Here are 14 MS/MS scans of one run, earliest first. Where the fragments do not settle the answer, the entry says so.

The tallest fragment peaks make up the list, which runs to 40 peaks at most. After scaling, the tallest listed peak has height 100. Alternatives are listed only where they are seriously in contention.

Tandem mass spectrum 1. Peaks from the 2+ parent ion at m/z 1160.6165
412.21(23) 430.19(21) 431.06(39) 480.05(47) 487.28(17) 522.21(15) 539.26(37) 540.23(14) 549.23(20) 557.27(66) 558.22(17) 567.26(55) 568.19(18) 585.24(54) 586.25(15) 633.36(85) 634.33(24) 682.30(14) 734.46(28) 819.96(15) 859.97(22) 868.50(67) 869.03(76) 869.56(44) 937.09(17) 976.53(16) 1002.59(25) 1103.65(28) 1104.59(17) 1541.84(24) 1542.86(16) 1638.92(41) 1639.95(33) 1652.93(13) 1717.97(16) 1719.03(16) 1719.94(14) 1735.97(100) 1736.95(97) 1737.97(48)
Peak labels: 633.36 y6; 734.46 y7; 976.53 y9; 1541.84 y15; 1638.92 y16; 819.96 y16^2; 1735.97 y17; 868.50 y17^2; 937.09 y18^2; 585.24 b6; 682.30 b7; 1103.65 b12; 1717.97 y17-H2O; 430.19 b5-H2O; 567.26 b6-H2O; 557.27 a6; 568.19 b6-H2O isotope; 586.25 b6 isotope; 634.33 y6 isotope; 1104.59 b12 isotope; 1542.86 y15 isotope; 1639.95 y16 isotope; 1719.03 y17-H2O isotope; 1736.95 y17 isotope
Peptide call: SSTATHPPGPAVQLNKTPSSSKK, 0.90
Share of listed intensity explained: 65%
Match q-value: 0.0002
Organism: Homo sapiens

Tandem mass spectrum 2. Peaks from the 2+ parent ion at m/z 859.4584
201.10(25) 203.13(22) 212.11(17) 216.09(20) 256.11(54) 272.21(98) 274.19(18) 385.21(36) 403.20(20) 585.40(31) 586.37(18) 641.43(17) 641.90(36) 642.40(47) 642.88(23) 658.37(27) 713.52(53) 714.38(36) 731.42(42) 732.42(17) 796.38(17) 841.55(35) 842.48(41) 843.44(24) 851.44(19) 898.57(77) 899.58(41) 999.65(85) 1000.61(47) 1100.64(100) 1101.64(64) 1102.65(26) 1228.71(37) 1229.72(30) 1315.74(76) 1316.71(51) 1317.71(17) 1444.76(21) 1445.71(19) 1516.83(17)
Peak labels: 272.21 y2; 585.40 y5; 713.52 y6; 841.55 y7; 898.57 y8; 999.65 y9; 1100.64 y10; 1228.71 y11; 1315.74 y12; 1444.76 y13; 203.13 b2; 274.19 b3; 403.20 b4; 256.11 b3-H2O; 385.21 y3 or b4-H2O; 658.37 y12^2 or b13-H2O^2; 851.44 precursor-NH3^2; 899.58 y8 isotope; 1000.61 y9 isotope; 1101.64 y10 isotope; 1229.72 y11 isotope; 1316.71 y12 isotope; 1445.71 y13 isotope
Peptide call: TTAESQTTGKQSLIPR, 0.99
Share of listed intensity explained: 71%
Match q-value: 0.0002
Organism: Homo sapiens

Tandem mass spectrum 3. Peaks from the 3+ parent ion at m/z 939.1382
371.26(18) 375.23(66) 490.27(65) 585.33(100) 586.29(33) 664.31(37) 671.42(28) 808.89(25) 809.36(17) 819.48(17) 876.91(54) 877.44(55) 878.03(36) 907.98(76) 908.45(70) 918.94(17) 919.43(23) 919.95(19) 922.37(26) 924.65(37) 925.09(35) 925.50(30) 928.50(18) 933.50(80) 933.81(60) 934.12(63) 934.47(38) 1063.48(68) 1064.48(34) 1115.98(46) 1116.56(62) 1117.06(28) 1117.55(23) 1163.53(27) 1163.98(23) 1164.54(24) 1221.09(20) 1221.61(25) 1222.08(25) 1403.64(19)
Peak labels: 375.23 y3; 490.27 y4; 1063.48 y9; 1403.64 y12; 1115.98 y19^2; 371.26 b3; 585.33 b5; 908.45 b8; 671.42 b11^2; 819.48 b14^2; 877.44 b15^2; 1163.53 b20^2; 1221.09 b21^2; 933.50 precursor-H2O^3; 586.29 b5 isotope; 1064.48 y9 isotope
Peptide call: TIRVDHVSNYRAPKDSEEIDDVTR, 0.90
Share of listed intensity explained: 48%
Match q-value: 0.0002
Organism: Homo sapiens

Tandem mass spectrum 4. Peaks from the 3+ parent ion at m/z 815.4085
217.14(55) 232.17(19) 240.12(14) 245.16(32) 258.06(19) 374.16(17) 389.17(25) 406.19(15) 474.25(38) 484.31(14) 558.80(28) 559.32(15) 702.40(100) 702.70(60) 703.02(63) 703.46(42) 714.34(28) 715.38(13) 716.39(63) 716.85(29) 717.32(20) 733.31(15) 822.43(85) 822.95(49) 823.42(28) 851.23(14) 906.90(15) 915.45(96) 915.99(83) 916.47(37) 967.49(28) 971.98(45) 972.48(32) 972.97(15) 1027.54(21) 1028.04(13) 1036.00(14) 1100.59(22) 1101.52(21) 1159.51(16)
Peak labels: 232.17 y2; 474.25 y4; 558.80 y9^2; 716.39 y12^2; 822.43 y14^2; 915.45 y16^2; 971.98 y17^2; 1036.00 y18^2; 1100.59 y19^2; 245.16 b2; 374.16 b3; 484.31 b4-H2O; 217.14 a2
Peptide call: LMEQLGEPDLSDKDRKDLEGR, 0.99
Share of listed intensity explained: 39%
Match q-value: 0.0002
Organism: Homo sapiens

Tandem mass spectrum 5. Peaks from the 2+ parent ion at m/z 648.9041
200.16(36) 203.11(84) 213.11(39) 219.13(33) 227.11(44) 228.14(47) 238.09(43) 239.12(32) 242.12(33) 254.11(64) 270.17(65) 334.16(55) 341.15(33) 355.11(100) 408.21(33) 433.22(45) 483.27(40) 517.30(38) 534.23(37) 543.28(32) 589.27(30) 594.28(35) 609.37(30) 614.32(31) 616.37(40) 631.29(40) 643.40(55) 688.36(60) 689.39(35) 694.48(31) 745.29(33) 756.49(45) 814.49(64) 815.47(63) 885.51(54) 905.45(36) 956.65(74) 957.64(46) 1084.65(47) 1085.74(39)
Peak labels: 643.40 y5; 756.49 y6; 885.51 y7; 956.65 y8; 1084.65 y9; 213.11 b2; 341.15 b3; 270.17 y2-H2O; 957.64 y8 isotope; 1085.74 y9 isotope
Peptide call: VLQAELKINIR, 0.99
Share of listed intensity explained: 27%
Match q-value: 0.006
Organism: Homo sapiens

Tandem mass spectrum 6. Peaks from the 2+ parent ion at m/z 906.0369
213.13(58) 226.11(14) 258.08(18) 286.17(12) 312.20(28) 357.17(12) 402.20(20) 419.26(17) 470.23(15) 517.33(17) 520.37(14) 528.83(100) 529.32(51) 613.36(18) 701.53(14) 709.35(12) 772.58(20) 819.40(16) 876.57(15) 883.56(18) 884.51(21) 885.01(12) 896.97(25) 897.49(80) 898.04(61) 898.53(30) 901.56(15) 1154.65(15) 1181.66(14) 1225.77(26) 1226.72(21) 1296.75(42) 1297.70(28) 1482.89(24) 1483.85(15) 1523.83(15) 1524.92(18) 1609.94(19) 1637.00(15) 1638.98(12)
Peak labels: 517.33 y4; 701.53 y6; 772.58 y7; 528.83 y9^2; 213.13 b2; 312.20 b3; 1181.66 b11; 1523.83 b14; 1637.00 b15; 1154.65 y10-NH3; 1225.77 y11-NH3; 1296.75 y12-NH3; 1482.89 y13-NH3; 470.23 a4; 883.56 y8-NH3 or a8; 897.49 precursor-H2O^2; 1226.72 y11-NH3 isotope; 1297.70 y12-NH3 isotope; 1483.85 y13-NH3 isotope
Peptide call: LVVWAADRQAALTKLR, 0.99
Share of listed intensity explained: 57%
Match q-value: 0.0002
Organism: Homo sapiens

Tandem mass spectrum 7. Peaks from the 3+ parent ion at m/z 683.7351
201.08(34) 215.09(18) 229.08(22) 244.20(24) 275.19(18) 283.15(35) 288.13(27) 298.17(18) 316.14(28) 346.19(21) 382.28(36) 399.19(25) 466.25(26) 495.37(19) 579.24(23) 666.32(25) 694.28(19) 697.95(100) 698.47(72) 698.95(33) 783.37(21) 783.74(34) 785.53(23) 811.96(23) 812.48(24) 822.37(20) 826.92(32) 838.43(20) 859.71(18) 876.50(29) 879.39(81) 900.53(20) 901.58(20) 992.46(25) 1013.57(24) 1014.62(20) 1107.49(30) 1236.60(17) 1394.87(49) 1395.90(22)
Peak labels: 275.19 y3; 346.19 y4; 785.53 y8; 900.53 y9; 1013.57 y10; 1394.87 y14; 697.95 y14^2; 812.48 y16^2; 876.50 y18^2; 201.08 y2-NH3; 399.19 a5; 1395.90 y14 isotope
Peptide call: GQIGAPMPGKVIDIKVVAGAK, 0.90
Share of listed intensity explained: 33%
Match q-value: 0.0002
Organism: Homo sapiens

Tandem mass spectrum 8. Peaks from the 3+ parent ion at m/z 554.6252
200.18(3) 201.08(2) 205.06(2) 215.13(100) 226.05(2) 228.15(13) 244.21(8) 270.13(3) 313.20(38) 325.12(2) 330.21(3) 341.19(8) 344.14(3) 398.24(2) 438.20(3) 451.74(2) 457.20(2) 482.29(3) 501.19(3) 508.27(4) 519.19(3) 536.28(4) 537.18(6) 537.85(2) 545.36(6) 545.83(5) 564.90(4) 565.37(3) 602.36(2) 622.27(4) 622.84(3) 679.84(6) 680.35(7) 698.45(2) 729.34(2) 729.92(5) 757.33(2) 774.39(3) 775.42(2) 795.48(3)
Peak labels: 774.39 y7; 508.27 y9^2; 564.90 y10^2; 679.84 y12^2; 205.06 b2; 228.15 y2-H2O
Peptide call: GFVDDIIQPSSTRAR, 0.90
Share of listed intensity explained: 12%
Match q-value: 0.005
Organism: Homo sapiens

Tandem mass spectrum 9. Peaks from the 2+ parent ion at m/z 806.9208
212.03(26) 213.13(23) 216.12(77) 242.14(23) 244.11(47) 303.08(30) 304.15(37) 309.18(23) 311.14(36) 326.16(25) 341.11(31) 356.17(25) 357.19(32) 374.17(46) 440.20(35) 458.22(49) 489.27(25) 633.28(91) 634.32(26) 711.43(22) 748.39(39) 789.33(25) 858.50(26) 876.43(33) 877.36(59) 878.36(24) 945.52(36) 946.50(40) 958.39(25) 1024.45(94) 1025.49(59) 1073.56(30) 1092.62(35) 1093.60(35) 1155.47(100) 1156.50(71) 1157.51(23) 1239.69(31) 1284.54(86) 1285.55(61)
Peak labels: 489.27 y4; 858.50 y7; 945.52 y8; 1092.62 y9; 1239.69 y10; 303.08 b3; 356.17 b4-H2O; 357.19 b4-NH3 or y3-NH3; 374.17 b4 or y3
Peptide call: SSQAFFSKLQDQVK, 0.90
Share of listed intensity explained: 17%
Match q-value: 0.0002
Organism: Homo sapiens

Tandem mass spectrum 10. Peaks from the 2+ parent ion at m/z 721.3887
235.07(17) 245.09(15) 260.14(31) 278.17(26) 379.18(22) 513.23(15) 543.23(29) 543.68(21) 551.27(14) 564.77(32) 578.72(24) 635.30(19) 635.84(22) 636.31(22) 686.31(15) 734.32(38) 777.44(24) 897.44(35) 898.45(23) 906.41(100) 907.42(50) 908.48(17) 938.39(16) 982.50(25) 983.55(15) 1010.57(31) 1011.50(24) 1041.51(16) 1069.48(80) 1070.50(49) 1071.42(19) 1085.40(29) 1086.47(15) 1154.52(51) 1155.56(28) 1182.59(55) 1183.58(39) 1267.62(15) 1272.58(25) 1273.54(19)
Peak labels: 260.14 y2; 635.84 y10^2; 777.44 b7; 906.41 b8; 1069.48 b9; 1182.59 b10; 1041.51 a9; 1267.62 a11; 907.42 b8 isotope; 1070.50 b9 isotope; 1183.58 b10 isotope
Peptide call: GDFRTTVEYLIK, 0.90
Share of listed intensity explained: 41%
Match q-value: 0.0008
Organism: Homo sapiens

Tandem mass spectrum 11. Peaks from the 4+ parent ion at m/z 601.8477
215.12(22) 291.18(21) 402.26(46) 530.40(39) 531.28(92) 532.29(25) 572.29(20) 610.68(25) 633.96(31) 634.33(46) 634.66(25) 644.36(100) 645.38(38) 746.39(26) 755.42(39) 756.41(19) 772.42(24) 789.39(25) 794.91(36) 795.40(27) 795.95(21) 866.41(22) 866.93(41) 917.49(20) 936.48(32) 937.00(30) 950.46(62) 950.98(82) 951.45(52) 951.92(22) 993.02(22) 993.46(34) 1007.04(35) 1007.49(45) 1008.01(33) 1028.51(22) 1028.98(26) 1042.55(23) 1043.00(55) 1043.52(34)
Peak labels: 572.29 y5; 215.12 b2; 772.42 b7; 917.49 y18^2 or b18^2
Peptide call: TIQVENSHLILTGAGALNKVLGR, 0.60

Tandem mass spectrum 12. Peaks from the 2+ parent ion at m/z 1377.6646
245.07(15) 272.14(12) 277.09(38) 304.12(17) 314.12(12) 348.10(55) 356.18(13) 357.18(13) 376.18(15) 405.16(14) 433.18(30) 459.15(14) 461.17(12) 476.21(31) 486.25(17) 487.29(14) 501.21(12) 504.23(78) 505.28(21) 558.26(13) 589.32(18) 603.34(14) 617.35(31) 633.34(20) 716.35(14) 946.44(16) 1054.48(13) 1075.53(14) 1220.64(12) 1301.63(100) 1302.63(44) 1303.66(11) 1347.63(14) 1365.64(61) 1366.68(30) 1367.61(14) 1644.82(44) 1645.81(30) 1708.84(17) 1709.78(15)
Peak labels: 376.18 y3; 633.34 y5; 1365.64 y11; 1708.84 y14; 304.12 b3; 433.18 b4; 617.35 b6; 716.35 b7; 1347.63 y11-H2O; 405.16 a4; 476.21 a5; 589.32 a6; 486.25 b5-H2O or y4-H2O; 504.23 b5 or y4; 1366.68 y11 isotope; 1709.78 y14 isotope
Peptide call: GVFEAIVDQSPFVPEETM(+15.99)EEQKTK, 0.85
Share of listed intensity explained: 43%
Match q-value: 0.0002
Organism: Homo sapiens

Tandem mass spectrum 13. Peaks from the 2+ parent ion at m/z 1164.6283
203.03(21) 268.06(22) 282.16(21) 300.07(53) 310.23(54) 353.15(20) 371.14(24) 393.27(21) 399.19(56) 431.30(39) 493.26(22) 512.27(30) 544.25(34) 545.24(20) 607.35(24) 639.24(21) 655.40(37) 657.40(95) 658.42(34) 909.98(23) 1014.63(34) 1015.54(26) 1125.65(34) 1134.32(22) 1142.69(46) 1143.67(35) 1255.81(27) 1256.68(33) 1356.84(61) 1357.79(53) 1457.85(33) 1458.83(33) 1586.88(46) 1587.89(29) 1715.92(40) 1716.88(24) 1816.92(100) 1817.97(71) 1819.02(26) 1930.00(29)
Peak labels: 431.30 y3; 544.25 y4; 657.40 y5; 1014.63 y8; 1142.69 y9; 1255.81 y10; 1356.84 y11; 1457.85 y12; 1586.88 y13; 1715.92 y14; 1816.92 y15; 1930.00 y16; 203.03 b2; 300.07 b3; 399.19 b4; 512.27 b5; 1125.65 y9-NH3; 282.16 b3-H2O; 371.14 a4; 658.42 y5 isotope; 1015.54 y8 isotope; 1143.67 y9 isotope; 1357.79 y11 isotope; 1458.83 y12 isotope; 1587.89 y13 isotope; 1716.88 y14 isotope; 1817.97 y15 isotope
Peptide call: MAPVITEETTLQLEDIIKQR, 0.99
Share of listed intensity explained: 77%
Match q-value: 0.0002
Organism: Homo sapiens

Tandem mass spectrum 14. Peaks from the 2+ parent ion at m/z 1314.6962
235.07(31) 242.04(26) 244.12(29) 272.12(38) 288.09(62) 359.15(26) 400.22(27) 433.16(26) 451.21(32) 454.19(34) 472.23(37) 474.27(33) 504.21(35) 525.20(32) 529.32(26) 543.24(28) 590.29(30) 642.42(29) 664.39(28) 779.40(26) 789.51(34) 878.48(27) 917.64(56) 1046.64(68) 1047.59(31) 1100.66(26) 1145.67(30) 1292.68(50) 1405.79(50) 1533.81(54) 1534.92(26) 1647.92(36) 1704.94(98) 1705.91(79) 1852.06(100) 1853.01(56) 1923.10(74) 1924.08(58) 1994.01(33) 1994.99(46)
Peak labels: 272.12 y2; 400.22 y3; 529.32 y4; 642.42 y5; 789.51 y6; 917.64 y7; 1046.64 y8; 1145.67 y9; 1292.68 y10; 1405.79 y11; 1533.81 y13; 1647.92 y14; 1704.94 y15; 1852.06 y16; 1923.10 y17; 1994.01 y18; 235.07 b2; 451.21 b4; 433.16 b4-H2O; 504.21 b5-H2O; 1047.59 y8 isotope; 1534.92 y13 isotope; 1705.91 y15 isotope; 1853.01 y16 isotope; 1924.08 y17 isotope; 1994.99 y18 isotope
Peptide call: AYSEALAAFGNGALFVEKFIEKPR, 0.99
Share of listed intensity explained: 73%
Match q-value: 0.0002
Organism: Homo sapiens

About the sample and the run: The sample derives from Homo sapiens. The sample: strain: HEK293A; material: cells; genotype: co-transfected NTD-RRP1B and CTD-PP1g split TurboID; treatment: biotin labeling; time: 4 h biotin labeling; extract: streptavidin affinity purification, on-bead digestion. Proteins were digested with trypsin. MS2 spectra: HCD, acquired on LTQ Orbitrap. Fragment masses are of low resolution, good to about 0.5 m/z.